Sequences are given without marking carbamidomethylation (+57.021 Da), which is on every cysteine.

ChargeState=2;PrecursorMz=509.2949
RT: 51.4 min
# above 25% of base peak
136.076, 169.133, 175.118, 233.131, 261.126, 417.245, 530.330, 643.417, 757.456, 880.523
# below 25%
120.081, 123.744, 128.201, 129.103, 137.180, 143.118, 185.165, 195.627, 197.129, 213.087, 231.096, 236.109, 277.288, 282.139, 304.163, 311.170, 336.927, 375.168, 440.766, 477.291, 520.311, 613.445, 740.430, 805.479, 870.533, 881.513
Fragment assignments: 175.118 = y1 | 197.129 = b2-CH4SO | 233.131 = a2 | 261.126 = b2 | 304.163 = y2 | 311.170 = b3-CH4SO | 375.168 = b3 | 417.245 = y3 | 477.291 = p-CH4SO^2+ | 530.330 = y4 | 643.417 = y5 | 740.430 = y6-NH3 | 757.456 = y6 | 870.533 = y7
Candidate peptides: {"M(+15.99)LNLLLER": "very high, 99%"}
PTMs: oxidation on M1 | Share of listed intensity explained: 56% | Cleavages seen: 7 of 7 | Protein match: M-phase inducer phosphatase 3 (CDC25C, P30307) | Position in protein: 28-35 | Protein's organism: Homo sapiens | Observed mass: 1016.575 Da

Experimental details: Species sampled: Homo sapiens. Digestion protease: trypsin. The instrument was Q Exactive, and the fragmentation method was HCD.